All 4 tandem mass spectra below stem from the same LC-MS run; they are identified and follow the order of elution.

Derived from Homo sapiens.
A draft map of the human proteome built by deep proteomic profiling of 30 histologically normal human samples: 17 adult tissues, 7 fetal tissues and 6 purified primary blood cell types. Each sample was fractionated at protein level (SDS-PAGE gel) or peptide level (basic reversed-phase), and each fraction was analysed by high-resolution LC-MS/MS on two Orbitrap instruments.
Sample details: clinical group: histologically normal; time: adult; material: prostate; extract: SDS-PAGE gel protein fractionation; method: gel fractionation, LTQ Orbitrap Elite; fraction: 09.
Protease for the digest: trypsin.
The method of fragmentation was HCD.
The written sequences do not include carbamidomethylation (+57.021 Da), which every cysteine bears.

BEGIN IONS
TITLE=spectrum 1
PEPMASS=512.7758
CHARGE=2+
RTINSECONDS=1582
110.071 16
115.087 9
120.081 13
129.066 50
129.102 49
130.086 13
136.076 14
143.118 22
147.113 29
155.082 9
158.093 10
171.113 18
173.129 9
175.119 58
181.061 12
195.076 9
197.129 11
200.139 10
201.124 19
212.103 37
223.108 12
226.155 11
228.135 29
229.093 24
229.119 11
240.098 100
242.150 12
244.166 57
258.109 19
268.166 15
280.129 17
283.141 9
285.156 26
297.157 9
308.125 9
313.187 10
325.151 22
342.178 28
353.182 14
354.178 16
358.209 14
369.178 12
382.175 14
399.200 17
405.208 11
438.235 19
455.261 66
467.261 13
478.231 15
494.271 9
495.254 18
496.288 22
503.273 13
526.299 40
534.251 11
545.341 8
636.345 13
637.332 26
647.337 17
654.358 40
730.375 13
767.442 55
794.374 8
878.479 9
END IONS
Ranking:
  (ac)-SQIQAPNPK, probability 99%
Assignments:
y1-18 129.102
y1-17 130.086
y1 147.113
y2-18 226.155
y4^2+ 228.135
b2-18 240.098
y2 244.166
b2 258.109
int(APN) 283.141
int(QAP) 297.157
int(IQA) 313.187
b3-18 353.182
y3 358.209
y4-17 438.235
y4 455.261
y5 526.299
y6-17 637.332
y6 654.358
y7 767.442
y8-17 878.479

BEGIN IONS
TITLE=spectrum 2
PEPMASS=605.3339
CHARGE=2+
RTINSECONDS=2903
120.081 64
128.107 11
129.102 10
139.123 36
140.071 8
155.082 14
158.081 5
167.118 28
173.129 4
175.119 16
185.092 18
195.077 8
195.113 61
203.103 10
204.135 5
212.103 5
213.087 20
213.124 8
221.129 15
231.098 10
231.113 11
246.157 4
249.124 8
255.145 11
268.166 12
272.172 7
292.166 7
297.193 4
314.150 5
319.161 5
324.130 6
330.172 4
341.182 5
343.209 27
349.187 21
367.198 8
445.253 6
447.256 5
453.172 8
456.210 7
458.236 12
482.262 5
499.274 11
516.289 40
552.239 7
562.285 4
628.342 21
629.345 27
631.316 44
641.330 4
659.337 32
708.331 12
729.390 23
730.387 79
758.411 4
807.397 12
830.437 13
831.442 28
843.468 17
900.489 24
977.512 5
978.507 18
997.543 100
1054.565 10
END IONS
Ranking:
  (ac)-LGPGLVDAAQAR, probability 99%
Assignments:
a1 128.107
int(GP) 155.082
y1 175.119
b2-18 195.113
int(GPG) 212.103
b2 213.124
y2 246.157
int(PGL) 268.166
b3-18 292.166
b4-18 349.187
b4 367.198
y4 445.253
int(PGLVD) 482.262
y10^2+ 499.274
y5 516.289
y6 631.316
y7 730.387
y8 843.468
y9 900.489
y10 997.543
y11 1054.565

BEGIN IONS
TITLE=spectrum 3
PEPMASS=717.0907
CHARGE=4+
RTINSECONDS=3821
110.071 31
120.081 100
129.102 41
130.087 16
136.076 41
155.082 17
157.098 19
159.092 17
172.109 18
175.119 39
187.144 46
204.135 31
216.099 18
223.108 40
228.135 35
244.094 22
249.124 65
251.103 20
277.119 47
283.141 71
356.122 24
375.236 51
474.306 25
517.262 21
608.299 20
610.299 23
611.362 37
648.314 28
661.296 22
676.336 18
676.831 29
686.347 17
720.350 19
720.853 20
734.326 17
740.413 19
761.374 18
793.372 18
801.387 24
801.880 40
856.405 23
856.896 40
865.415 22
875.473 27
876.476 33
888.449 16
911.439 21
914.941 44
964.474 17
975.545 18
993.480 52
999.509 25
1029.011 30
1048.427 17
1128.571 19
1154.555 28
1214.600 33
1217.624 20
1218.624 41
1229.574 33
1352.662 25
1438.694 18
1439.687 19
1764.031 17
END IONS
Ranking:
  FEPGQSYAGVVQYSHSQMQEHVSLR selected as M+1, probability 85%
  something else, probability 15%
Assignments:
H immonium 110.071
F immonium 120.081
Y immonium 136.076
y1 175.119
int(AGV) 228.135
a2 249.124
b2 277.119
int(PGQ) 283.141
y3 375.236
y4 474.306
y15^3+ 610.299
y5 611.362
y11^2+ 676.336
y6 740.413
y13^2+ 801.387
y14-18^2+ 856.405
y14-17^2+ 856.896
y14^2+ 865.415
y15^2+ 914.941
y16^2+ 964.474
y8 999.509
y10 1214.600
y12 1438.694
y12 13C 1439.687

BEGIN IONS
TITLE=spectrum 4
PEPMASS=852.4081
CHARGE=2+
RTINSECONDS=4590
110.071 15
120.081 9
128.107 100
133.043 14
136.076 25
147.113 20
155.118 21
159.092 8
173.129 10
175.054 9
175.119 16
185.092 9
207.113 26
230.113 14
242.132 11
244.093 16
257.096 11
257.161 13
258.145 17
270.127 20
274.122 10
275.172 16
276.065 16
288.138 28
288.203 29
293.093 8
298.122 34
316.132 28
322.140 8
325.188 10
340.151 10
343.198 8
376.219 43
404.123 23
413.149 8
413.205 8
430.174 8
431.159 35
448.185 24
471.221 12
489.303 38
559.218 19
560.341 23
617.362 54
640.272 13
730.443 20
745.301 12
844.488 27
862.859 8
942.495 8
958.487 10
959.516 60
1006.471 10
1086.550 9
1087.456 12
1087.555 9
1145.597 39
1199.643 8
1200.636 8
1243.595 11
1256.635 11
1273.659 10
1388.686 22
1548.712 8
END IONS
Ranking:
  (ac)-ICDQWDNLGALTQK, probability 99%
Assignments:
a1 128.107
C(cam) immonium 133.043
y1 147.113
W immonium 159.092
int(TQ) 230.113
int(DQ) 244.093
y2-18 257.161
y2-17 258.145
y2 275.172
int(CD) 276.065
a2 288.138
b2-18 298.122
b2 316.132
int(LTQ-18) 325.188
int(LTQ) 343.198
y3 376.219
int(CDQ) 404.123
b3-18 413.149
int(DQW) 430.174
b3 431.159
y4 489.303
b4 559.218
y5 560.341
y6 617.362
y7 730.443
b5 745.301
y8 844.488
y9-17 942.495
y9 959.516
b8 1087.456
y10 1145.597
y11-17 1256.635
y11 1273.659
y12 1388.686
y13 1548.712